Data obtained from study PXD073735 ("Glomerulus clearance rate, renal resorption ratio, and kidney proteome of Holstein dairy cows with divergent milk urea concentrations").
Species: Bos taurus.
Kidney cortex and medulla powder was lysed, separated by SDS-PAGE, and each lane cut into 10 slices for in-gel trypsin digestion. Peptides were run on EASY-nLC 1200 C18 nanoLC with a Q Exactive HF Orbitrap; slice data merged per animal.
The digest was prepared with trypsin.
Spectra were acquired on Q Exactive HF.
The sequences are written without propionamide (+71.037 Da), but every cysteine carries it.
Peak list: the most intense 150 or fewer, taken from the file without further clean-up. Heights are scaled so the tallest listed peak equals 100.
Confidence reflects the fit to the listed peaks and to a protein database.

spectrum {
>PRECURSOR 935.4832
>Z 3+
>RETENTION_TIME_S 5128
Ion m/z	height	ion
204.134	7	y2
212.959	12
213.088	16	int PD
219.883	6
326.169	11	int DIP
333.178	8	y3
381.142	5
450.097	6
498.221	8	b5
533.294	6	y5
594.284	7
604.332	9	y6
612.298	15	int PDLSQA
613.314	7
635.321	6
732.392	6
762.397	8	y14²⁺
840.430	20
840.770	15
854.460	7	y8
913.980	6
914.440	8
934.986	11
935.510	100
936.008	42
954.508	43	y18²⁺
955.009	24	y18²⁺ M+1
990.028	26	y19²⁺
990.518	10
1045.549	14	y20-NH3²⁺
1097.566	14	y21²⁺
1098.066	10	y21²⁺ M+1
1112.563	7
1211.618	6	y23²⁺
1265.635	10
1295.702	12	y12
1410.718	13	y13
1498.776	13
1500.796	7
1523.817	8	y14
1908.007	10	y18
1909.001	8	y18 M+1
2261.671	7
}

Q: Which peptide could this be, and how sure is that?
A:
1. GDIPDLSQAPSSLLDALEQHLASLEGK (confidence 0.99)